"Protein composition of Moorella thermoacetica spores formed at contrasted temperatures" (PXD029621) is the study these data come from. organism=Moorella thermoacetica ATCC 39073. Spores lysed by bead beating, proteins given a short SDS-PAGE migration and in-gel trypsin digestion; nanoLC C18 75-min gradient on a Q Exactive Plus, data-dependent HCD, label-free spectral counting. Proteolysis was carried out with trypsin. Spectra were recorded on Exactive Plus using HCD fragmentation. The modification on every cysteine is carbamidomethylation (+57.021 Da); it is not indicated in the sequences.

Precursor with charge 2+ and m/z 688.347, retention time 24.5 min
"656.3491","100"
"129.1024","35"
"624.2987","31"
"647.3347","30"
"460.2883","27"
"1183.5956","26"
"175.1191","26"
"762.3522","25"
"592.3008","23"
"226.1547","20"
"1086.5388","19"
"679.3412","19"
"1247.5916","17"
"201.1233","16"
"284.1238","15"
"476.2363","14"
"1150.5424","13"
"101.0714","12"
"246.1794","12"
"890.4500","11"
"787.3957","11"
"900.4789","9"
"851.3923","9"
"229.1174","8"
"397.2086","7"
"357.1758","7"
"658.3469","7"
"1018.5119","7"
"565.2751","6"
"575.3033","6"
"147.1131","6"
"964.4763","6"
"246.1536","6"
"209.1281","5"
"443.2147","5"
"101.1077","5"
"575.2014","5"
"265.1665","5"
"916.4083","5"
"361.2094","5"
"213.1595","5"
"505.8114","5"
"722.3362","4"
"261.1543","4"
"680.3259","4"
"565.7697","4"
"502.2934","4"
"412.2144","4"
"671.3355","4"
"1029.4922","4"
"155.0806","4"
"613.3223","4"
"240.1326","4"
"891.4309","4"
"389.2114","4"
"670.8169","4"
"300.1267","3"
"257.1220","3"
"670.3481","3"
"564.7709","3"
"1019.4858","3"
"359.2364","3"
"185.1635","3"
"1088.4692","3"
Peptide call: KPGEIEM[Oxidation]DTAIR - confident
Chemical formula: C57H98N16O21S
Bonds covered: 7 of 11
Protein: Pyruvate kinase C-terminal domain-containing protein (Moth_2514, Q2RFJ3)
Protein's organism: Moorella thermoacetica
Order taken from the database: G3-E4, E6-D8, A10-I11
Peaks accounted for: 101.1077 -> a1, 175.1191 -> y1, 209.1281 -> b2-NH3, 226.1547 -> b2, 265.1665 -> b3-H2O, 284.1238 -> internal PGE, 359.2364 -> y3, 397.2086 -> internal PGEI, 412.2144 -> b4, 460.2883 -> y4, 592.3008 -> y11-CH4SO 2+, 624.2987 -> y11 2+, 656.3491 -> p-CH4SO 2+, 658.3469 -> y6-CH4SO, 679.3412 -> p-H2O 2+, 787.3957 -> y7-CH4SO, 851.3923 -> y7, 900.4789 -> y8-CH4SO, 916.4083 -> b8, 964.4763 -> y8, 1086.5388 -> y10-CH4SO, 1150.5424 -> y10, 1183.5956 -> y11-CH4SO, 1247.5916 -> y11